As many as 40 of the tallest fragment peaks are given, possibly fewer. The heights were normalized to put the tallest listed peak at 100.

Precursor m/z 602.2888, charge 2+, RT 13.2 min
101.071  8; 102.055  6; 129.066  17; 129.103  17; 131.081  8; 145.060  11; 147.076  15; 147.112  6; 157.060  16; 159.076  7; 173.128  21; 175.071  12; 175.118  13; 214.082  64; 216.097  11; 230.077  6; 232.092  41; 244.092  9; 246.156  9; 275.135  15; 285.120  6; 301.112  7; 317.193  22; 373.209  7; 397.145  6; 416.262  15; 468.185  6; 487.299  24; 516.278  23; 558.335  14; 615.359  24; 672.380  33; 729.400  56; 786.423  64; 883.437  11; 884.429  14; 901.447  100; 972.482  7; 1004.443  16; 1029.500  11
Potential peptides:
#1 SSGADGGGGAAVAAR	99%
Mods: none
Formula: C46H78N18O20
Error: -0.8 ppm
Residues whose order the peaks leave open: none
Peak labels: y(1) = 175.118, y(2) = 246.156, y(3) = 317.193, y(4) = 416.262, y(5) = 487.299, y(6) = 558.335, y(7) = 615.359, y(8) = 672.380, y(9) = 729.400, y(10) = 786.423, y(11) = 901.447, y(12) = 972.482, y(13) = 1029.500, b(2) = 175.071, b(3) = 232.092, y(11)-H2O = 883.437, y(11)-NH3 = 884.429, b(2)-H2O = 157.060, b(3)-H2O = 214.082, b(4)-H2O = 285.120, a(2) = 147.076, int. GA-CO = 101.071, int. GA = 129.066, int. SG = 145.060, int. SGA = 216.097, int. DGG = 230.077, int. GAD = 244.092, int. GADG = 301.112

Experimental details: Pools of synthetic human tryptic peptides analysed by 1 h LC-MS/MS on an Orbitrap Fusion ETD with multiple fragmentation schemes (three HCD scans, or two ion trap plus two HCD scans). Experimental condition: run type: standard. The fragmentation method was HCD. The sample consists of synthetic peptides.